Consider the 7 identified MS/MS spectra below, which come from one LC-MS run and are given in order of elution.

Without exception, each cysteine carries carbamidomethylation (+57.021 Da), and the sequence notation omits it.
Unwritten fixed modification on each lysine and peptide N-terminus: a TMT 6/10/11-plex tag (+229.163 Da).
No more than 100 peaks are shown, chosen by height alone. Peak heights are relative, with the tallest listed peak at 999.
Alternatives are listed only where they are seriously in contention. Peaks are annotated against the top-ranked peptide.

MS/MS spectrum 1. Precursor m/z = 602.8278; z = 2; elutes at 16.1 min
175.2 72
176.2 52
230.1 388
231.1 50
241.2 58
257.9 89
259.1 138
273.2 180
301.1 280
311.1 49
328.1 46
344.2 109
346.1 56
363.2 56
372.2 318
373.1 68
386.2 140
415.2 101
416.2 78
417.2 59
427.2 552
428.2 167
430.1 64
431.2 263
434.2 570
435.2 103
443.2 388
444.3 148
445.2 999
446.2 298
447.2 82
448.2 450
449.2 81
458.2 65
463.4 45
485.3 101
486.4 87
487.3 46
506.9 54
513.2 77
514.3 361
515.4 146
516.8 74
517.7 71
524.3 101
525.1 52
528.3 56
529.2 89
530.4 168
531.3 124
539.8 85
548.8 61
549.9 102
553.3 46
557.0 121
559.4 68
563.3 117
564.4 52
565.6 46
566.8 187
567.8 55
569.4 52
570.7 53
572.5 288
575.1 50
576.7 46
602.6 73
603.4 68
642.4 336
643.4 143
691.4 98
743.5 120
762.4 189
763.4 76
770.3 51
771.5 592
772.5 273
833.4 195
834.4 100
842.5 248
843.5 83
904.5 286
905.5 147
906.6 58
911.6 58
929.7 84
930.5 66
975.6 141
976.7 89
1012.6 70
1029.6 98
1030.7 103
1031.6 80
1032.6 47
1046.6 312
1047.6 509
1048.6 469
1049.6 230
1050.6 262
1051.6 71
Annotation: y1 at 175.2, y3 at 363.2, y4 at 434.2, y5 at 563.3, y6 at 691.4, y7 at 762.4, y8 at 833.4, y9 at 904.5, b1 at 301.1, b2 at 372.2, b3 at 443.2, b4 at 514.3, b5 at 642.4, b6 at 771.5, b7 at 842.5, b9 at 1030.7, y2-NH3 at 259.1, b9-H2O at 1012.6, a1 at 273.2, a2 at 344.2, a3 at 415.2, b2 M+1 at 373.1, y4 M+1 at 435.2, b3 M+1 at 444.3, b4 M+1 at 515.4, y5 M+1 at 564.4, b5 M+1 at 643.4, y7 M+1 at 763.4, b6 M+1 at 772.5, y8 M+1 at 834.4, b7 M+1 at 843.5, y9 M+1 at 905.5, b9 M+1 at 1031.6
Peptide: AAAAQEASTR, probability 0.99
Bonds covered: 8 of 9
Neutral mass: 1203.641 Da
Order taken from the database: S8-T9

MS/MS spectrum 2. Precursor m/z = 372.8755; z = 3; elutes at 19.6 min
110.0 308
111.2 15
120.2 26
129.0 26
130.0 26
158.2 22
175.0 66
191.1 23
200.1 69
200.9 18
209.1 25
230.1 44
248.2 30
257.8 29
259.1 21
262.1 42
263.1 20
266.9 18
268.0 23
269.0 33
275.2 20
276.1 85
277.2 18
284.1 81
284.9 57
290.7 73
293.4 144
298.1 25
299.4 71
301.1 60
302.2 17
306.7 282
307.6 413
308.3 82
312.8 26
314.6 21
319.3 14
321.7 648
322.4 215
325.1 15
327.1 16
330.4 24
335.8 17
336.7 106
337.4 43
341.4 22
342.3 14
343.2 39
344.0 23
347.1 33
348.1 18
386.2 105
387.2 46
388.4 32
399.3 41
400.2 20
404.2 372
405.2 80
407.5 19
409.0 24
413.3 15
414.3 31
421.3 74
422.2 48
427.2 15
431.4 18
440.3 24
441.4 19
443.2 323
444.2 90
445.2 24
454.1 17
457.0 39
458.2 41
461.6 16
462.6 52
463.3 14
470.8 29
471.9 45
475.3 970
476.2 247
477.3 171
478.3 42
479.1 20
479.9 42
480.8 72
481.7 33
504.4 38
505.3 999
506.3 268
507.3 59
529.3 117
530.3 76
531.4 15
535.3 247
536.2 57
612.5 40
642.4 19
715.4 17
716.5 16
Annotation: y1 at 175.0, y2 at 276.1, y3 at 404.2, y4 at 475.3, y5++ at 306.7, b1 at 301.1, b3 at 505.3, b4++ at 321.7, y3-H2O at 386.2, immonium H at 110.0, immonium F at 120.2, y3 M+1 at 405.2, y4 M+1 at 476.2, b3 M+1 at 506.3
Peptide: AGFHAQTR, probability 0.99
Bonds covered: 6 of 7
Neutral mass: 1115.605 Da
Order taken from the database: G2-F3

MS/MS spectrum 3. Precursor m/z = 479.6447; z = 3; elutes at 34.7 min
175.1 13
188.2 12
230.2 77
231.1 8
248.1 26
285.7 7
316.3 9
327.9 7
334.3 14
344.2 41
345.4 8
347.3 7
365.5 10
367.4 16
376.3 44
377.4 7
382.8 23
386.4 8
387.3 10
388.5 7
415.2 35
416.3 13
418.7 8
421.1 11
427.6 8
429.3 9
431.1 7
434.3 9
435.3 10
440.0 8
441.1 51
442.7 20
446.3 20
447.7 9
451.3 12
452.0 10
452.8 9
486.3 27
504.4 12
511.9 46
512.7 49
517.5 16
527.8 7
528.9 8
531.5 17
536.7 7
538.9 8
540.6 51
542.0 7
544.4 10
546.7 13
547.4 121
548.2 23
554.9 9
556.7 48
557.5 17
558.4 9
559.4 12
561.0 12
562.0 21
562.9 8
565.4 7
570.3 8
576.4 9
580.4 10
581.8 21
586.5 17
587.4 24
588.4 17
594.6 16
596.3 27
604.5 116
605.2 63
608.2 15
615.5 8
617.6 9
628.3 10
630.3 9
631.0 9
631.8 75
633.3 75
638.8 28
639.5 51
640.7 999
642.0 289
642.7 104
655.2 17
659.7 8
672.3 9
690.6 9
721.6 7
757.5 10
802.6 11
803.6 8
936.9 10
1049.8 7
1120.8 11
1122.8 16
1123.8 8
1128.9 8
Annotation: y1 at 376.3, y3++ at 441.1, y5++ at 511.9, y6++ at 547.4, b1 at 344.2, b2 at 415.2, b3 at 486.3, y1 M+1 at 377.4, b2 M+1 at 416.3
Peptide: NAAAFKK, probability 0.90
Bonds covered: 5 of 6
Neutral mass: 1435.912 Da
Order taken from the database: F5-K6

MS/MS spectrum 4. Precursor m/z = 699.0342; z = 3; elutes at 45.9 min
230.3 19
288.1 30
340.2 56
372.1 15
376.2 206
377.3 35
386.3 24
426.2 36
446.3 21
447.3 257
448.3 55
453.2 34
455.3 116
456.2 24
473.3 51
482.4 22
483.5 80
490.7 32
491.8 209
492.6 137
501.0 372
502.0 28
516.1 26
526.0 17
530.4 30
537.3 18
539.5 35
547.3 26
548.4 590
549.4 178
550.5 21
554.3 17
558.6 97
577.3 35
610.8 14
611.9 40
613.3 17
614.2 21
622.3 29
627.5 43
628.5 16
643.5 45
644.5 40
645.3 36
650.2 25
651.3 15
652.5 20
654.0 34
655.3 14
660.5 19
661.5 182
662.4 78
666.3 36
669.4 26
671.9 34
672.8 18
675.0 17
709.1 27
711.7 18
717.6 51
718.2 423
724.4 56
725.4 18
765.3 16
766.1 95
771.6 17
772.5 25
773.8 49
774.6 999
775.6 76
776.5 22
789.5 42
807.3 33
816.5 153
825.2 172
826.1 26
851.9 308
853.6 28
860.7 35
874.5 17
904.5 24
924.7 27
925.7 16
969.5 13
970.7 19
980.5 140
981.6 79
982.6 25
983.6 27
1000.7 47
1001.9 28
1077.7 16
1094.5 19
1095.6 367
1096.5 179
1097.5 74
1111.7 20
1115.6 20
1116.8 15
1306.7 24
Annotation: y1 at 376.2, y2 at 447.3, y3 at 548.4, y4 at 661.5, y5 at 789.5, y7 at 1000.7, y7++ at 501.0, y8 at 1115.6, y8++ at 558.6, y10++ at 622.3, b3 at 577.3, b4 at 724.4, b6++ at 455.3, b7 at 980.5, b8 at 1095.6, b10 at 1306.7, b11++ at 718.2, b12++ at 774.6, b13++ at 825.2, y3-H2O at 530.4, y4-H2O at 643.5, y5-NH3 at 772.5, y7-NH3 at 983.6, y7-H2O++ at 491.8, b14-H2O++ at 851.9, y1 M+1 at 377.3, y3 M+1 at 549.4, y4 M+1 at 662.4, b4 M+1 at 725.4, b7 M+1 at 981.6, y7 M+1 at 1001.9, b8 M+1 at 1096.5, y8 M+1 at 1116.8
Peptide: AFEM(ox)QGADPNQLTAK, probability 0.99
Bonds covered: 11 of 14
Neutral mass: 2094.081 Da
Order taken from the database: A1-E3, P9-N10

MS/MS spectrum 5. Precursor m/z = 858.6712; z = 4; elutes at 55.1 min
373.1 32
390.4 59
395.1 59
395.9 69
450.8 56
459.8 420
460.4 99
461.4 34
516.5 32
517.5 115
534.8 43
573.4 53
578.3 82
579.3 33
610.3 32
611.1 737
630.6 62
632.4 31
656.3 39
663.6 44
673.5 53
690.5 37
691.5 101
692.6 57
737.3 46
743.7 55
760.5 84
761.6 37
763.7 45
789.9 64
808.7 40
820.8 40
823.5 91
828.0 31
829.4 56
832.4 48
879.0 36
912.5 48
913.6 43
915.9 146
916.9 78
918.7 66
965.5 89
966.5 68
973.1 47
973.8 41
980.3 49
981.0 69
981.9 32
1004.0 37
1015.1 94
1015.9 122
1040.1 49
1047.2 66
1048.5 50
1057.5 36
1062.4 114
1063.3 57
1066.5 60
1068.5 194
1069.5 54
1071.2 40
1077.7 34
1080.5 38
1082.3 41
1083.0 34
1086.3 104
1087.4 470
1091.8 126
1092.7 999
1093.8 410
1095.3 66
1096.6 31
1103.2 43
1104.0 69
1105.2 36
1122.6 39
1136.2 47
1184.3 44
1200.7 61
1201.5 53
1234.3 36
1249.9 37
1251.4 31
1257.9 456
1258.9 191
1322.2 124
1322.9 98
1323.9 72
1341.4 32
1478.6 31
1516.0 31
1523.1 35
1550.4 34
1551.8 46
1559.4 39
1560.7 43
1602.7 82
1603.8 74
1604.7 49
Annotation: y4 at 690.5, y6 at 918.7, y6++ at 459.8, y7++ at 517.5, y11++ at 915.9, y11+++ at 611.1, y12++ at 973.1, y16++ at 1234.3, y21+++ at 1015.1, b1 at 390.4, b3 at 578.3, b4 at 691.5, b6 at 965.5, b7 at 1066.5, b11 at 1602.7, b13++ at 1062.4, b16++ at 1257.9, b17++ at 1322.2, y16+++ or a5 at 823.5, b3 M+1 at 579.3, b4 M+1 at 692.6, b6 M+1 at 966.5, b11 M+1 at 1603.8
Peptide: CSTLCNTCNFDKYFEDEVTGKR, probability 0.99
Bonds covered: 12 of 21
Neutral mass: 3430.656 Da
Order taken from the database: S2-T3, C5-N6, C8-F10, K12-Y13, F14-E15, T19-R22

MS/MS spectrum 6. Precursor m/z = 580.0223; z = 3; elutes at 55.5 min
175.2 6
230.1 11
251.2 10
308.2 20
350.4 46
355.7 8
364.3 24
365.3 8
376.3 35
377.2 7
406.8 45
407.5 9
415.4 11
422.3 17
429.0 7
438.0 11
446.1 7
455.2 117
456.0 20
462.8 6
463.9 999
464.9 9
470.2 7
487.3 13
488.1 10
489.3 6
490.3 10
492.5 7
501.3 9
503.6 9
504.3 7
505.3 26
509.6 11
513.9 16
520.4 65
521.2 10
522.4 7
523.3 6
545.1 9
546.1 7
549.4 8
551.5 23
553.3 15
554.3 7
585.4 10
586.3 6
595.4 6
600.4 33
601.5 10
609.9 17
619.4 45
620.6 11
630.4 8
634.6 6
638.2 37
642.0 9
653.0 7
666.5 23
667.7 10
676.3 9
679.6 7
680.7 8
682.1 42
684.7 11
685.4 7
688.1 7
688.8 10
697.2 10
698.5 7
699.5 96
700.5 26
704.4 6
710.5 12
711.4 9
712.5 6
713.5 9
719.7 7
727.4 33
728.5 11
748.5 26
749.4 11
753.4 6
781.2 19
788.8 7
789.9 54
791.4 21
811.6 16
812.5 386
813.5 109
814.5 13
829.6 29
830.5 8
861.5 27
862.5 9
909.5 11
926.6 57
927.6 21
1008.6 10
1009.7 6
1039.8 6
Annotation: y1 at 376.3, y2 at 505.3, y3 at 619.4, y5 at 829.6, y6 at 926.6, y6++ at 463.9, y7++ at 520.4, b3 at 600.4, b4 at 699.5, b5 at 812.5, b8-H2O++ at 551.5, b6++ or y6-NH3++ at 455.2, y1 M+1 at 377.2, b3 M+1 at 601.5, b4 M+1 at 700.5, b5 M+1 at 813.5, y5 M+1 at 830.5, y6 M+1 at 927.6
Peptide: EQIVLPPLNEK, probability 0.99
Bonds covered: 7 of 10
Neutral mass: 1737.045 Da
Order taken from the database: E1-I3, P7-L8

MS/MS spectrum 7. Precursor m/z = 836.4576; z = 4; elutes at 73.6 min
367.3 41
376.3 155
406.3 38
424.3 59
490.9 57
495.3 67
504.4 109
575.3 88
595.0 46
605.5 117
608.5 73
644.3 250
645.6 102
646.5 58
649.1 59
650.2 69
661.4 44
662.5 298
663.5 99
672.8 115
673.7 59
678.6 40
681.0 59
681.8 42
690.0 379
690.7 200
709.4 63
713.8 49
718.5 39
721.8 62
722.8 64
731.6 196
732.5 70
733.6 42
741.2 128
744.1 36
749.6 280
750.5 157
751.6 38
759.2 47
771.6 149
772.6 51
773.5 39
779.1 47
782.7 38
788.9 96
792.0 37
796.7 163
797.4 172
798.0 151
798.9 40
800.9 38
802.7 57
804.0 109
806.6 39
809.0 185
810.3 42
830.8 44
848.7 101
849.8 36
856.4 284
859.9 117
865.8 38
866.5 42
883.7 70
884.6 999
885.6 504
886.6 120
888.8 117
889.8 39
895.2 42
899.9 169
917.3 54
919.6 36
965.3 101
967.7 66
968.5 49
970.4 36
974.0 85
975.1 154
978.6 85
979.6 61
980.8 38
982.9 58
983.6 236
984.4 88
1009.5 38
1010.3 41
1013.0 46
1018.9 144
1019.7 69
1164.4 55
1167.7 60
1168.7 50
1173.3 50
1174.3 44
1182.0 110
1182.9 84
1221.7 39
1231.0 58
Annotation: y1 at 376.3, y2 at 504.4, y3 at 605.5, y4 at 662.5, y5 at 749.6, y6 at 848.7, y17++ at 1018.9, y20++ at 1182.0, b5 at 771.6, b6 at 884.6, b11++ at 690.0, y5-H2O at 731.6, y4 M+1 at 663.5, y5 M+1 at 750.5, b5 M+1 at 772.6, y6 M+1 at 849.8, b6 M+1 at 885.6
Peptide: LALEDLPPTQAPDIFTVEDSLVSGTQK, probability 0.90
Bonds covered: 11 of 26
Neutral mass: 3341.801 Da
Order taken from the database: L1-D5, P8-Q10, P12-L21

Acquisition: Species of origin: Pelagomonas calceolata. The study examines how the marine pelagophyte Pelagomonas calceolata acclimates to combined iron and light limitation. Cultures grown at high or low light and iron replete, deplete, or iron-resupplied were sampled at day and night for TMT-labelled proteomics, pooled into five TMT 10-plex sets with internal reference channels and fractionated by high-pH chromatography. Experimental condition: strain: CCMP1756; material: cells; medium: Aquil synthetic seawater; mixed conditions: iron replete, deplete and resupply at high and low light, day and night, plus pooled reference; fraction: 9. The proteins were cleaved with trypsin. Setup: LTQ Orbitrap Velos, CID. The fragment scans are low resolution (about ±0.5 m/z).